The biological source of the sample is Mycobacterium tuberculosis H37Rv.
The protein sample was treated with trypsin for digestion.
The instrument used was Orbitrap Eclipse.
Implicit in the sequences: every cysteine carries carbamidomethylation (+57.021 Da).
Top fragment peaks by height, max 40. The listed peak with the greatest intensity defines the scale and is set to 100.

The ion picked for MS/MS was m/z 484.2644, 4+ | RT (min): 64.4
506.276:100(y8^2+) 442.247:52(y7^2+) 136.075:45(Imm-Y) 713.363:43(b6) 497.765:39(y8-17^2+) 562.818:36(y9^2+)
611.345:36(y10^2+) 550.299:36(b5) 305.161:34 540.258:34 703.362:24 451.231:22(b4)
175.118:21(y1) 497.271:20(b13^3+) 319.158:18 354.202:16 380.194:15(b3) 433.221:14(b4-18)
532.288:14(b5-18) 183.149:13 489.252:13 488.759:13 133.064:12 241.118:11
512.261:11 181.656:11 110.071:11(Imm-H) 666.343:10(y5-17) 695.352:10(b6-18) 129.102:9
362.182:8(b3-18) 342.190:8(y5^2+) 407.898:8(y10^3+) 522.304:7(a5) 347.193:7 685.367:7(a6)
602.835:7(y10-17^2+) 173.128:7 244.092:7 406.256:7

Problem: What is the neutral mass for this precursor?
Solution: 1933.028 Da = 4 × (m/z − 1.00728).

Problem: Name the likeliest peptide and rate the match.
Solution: ELHAVYPLQSITHNRR
Assignment confidence: 0.99

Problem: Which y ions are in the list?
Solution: y1, y5, y7, y8, y9 and y10.

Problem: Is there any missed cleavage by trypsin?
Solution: Yes, 1; the enzyme did not cut after R15.